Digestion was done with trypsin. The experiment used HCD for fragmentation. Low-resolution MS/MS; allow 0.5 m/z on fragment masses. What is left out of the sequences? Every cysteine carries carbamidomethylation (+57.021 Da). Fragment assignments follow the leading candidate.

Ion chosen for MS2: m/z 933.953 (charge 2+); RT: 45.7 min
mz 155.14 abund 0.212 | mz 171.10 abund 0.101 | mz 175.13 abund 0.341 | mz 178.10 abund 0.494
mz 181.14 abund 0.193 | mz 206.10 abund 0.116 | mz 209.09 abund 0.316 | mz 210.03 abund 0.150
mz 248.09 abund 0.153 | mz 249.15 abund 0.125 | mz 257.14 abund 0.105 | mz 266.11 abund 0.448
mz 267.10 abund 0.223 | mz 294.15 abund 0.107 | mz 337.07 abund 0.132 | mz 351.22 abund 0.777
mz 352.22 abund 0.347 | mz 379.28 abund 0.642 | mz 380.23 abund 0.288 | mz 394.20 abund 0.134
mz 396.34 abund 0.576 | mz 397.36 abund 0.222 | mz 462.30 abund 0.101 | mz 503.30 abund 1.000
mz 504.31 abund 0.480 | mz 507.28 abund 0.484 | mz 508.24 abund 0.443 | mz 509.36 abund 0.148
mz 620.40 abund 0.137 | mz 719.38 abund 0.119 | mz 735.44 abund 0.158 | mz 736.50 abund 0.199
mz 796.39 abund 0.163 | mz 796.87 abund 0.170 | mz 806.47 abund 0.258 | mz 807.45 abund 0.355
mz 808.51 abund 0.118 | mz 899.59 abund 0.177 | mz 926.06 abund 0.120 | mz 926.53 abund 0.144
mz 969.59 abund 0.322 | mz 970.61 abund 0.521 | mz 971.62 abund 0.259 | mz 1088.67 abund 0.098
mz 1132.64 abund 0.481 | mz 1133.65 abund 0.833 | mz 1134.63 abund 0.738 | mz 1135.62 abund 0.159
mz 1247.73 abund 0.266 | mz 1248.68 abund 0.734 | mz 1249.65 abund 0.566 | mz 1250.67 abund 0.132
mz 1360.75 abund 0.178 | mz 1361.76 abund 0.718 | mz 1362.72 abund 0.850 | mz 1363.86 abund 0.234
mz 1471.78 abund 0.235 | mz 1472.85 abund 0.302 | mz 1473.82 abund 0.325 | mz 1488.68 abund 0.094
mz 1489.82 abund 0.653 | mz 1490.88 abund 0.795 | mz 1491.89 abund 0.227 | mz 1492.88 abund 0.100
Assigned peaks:
175.13	y(1) +R
503.30	y(4) +TQV
719.38	y(6) +TD
806.47	y(7) +S
969.59	y(8) +Y
1132.64	y(9) +Y
1247.73	y(10) +D
1360.75	y(11) +L
1488.68	y(12) +Q
171.10	b(2) +LG
379.28	b(4) +AH
507.28	b(5) +Q
620.40	b(6) +L
735.44	b(7) +D
257.14	y(2)-NH3
1471.78	y(12)-NH3
Possible sequences:
* LGAHQLDYYSTDTQVR, very strong, 99%
Molecular formula: C81H123N23O28 | Intensity explained: 24% | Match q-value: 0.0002 | Order taken from the database: L1-G2, A3-H4, T11-D12, T13-V15